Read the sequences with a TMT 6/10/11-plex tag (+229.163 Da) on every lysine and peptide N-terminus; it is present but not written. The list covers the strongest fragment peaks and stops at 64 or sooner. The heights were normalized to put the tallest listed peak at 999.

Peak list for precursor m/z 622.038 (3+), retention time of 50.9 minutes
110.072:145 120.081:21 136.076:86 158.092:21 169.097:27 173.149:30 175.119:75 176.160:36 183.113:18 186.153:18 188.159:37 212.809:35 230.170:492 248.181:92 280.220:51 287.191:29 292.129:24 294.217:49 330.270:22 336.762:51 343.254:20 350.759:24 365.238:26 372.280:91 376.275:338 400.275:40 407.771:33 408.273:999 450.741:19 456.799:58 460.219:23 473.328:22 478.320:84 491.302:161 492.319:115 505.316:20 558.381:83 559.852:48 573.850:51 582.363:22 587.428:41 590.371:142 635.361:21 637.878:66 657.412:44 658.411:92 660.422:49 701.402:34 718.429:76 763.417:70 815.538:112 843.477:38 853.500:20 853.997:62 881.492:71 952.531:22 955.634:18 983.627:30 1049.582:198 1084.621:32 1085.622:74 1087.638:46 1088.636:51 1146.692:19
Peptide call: KLDPAYQVDK
Estimated probability: 0.99
Runners-up: none
Modified residues: only the fixed ones | Formula: C77[13C]12H145N16[15N]3O23 | Share of listed intensity explained: 65% | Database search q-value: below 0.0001 | Protein match: Myosin-binding protein C, fast-type (MYBPC2, A0A3Q2KR66) | Species: Equus caballus | Order not fixed by the main ion series: none
Fragment annotation:
- 376.28: y1
- 491.30: y2
- 590.37: y3
- 718.43: y4
- 881.49: y5
- 952.53: y6
- 1049.58: y7
- 587.43: b1
- 294.22: b1 2+
- 350.76: b2 2+
- 815.54: b3
- 408.27: b3 2+
- 456.80: b4 2+
- 983.63: b5
- 492.32: b5 2+
- 1146.69: b6
- 573.85: b6 2+
- 637.88: b7 2+
- 701.40: y4-NH3
- 955.63: a5
- 169.10: internal PA
- 292.13: internal YQ
- 460.22: internal PAYQ
- 136.08: immonium Y
- 230.17: whole tag

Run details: The biological material was derived from Equus caballus. For digestion, trypsin was used. Which instrument? Q Exactive HF.